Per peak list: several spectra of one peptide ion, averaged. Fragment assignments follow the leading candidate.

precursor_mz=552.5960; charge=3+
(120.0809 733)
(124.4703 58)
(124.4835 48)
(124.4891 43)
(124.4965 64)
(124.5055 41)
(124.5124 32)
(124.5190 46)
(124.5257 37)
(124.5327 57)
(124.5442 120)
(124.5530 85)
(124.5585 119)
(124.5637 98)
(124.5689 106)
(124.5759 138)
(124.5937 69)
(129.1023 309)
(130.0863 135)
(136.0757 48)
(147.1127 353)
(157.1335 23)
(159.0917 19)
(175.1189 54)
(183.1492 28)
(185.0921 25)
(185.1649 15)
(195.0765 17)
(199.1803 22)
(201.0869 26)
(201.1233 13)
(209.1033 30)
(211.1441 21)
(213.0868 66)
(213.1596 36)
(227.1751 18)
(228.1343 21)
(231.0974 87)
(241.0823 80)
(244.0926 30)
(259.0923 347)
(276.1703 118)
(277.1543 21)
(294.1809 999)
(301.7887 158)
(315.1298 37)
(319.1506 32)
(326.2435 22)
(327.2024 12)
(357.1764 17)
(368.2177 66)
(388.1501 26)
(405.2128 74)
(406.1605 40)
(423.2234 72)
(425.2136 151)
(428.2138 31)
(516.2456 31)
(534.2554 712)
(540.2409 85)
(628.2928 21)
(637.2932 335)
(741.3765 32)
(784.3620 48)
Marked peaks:
ion	m/z
y(1) +R	175.1189
y(3) +YS	425.2136
y(4) +D	540.2409
y(5) +P	637.2932
y(5)++	319.1506
y(6) +F	784.3620
b(3) +LDQ	357.1764
b(4) +A	428.2138
b(7) +LAE	741.3765
a(2)	201.1233
internal-DQA	315.1298
F immonium	120.0809
Y immonium	136.0757
Putative IDs:
1. LDQALAEMFPDYSR (confidence 0.99)
Theoretical neutral mass: 1654.7661 Da; Intensity explained: 24%; Bonds covered: 8 of 13; Order taken from the database: L1-Q3, L5-E7, Y12-S13

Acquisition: In terms of species, the sample is from Escherichia coli. Fragmentation was carried out by HCD.